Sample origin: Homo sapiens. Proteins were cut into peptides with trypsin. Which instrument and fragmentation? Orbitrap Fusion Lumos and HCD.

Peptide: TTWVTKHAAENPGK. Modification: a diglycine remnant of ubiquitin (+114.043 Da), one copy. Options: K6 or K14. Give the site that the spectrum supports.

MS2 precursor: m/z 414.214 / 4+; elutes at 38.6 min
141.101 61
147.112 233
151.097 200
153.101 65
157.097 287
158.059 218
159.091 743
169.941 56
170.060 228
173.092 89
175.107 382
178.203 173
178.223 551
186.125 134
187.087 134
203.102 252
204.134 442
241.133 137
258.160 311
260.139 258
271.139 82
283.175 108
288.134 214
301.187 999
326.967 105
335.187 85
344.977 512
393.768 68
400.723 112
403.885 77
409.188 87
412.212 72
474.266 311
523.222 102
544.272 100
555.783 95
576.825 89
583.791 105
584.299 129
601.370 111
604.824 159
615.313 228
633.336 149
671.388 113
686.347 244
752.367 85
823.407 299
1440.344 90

Judged by y2 at 204.134, y3 at 301.187 and y8 at 823.407, the fit is to K6 and not to K14. The modified site is K6, giving TTWVTK(gg)HAAENPGK.

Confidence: 0.99
Peak annotations:
| m/z | ion |
|---|---|
| 147.112 | y1 |
| 151.097 | y3^2+ |
| 159.091 | immonium W |
| 175.107 | a2 |
| 186.125 | y2-H2O |
| 203.102 | b2 |
| 204.134 | y2 |
| 260.139 | internal TW-CO |
| 283.175 | y3-H2O |
| 288.134 | internal TW |
| 301.187 | y3 |
| 412.212 | y8^2+ |
| 544.272 | y5 |
| 555.783 | b9^2+ |
| 583.791 | y10^2+ |
| 584.299 | y10^2+ isotope |
| 615.313 | y6 |
| 633.336 | y11^2+ |
| 686.347 | y7 |
| 823.407 | y8 |